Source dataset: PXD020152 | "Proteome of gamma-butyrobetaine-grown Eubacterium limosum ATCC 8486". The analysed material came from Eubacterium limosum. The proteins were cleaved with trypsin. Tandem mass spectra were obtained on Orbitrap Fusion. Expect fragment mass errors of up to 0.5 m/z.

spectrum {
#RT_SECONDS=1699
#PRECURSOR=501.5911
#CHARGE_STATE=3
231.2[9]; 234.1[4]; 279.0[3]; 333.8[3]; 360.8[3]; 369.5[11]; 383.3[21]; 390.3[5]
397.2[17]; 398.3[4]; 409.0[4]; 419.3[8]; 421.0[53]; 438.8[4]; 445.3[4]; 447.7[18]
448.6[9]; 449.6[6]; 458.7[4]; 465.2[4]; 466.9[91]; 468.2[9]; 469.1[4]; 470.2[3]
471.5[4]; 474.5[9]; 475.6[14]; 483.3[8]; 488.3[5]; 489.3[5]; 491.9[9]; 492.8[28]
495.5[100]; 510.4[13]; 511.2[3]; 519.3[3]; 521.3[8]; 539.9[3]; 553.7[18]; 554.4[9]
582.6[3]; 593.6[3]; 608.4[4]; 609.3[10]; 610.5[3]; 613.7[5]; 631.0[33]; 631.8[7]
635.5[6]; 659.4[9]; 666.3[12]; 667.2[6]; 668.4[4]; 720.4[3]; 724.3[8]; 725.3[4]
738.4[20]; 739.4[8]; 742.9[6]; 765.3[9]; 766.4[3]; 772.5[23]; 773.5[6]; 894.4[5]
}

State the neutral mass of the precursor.
1501.751 Da; that is (m/z − 1.00728) times 3.

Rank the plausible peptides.
KC(+57.02)TEFVEVLYSK, 0.99

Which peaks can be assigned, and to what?
234.1 (y2); 383.3 (b6²⁺); 397.2 (y3); 398.3 (y3 isotope); 419.3 (y7²⁺); 447.7 (b7²⁺); 492.8 (y8²⁺); 495.5 (p-H2O³⁺); 510.4 (y4); 511.2 (y4 isotope); 519.3 (b4); 553.7 (b9²⁺); 609.3 (y5); 610.5 (y5 isotope); 635.5 (b10²⁺); 666.3 (b5); 667.2 (b5 isotope); 720.4 (y6-H2O); 738.4 (y6); 739.4 (y6 isotope); 765.3 (b6); 766.4 (b6 isotope); 894.4 (b7)

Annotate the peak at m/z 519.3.
m/z 519.3 is b4: the first 4 residues (KCTE), charge 1+.

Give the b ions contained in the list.
b4, b5, b6, b7, b9 and b10.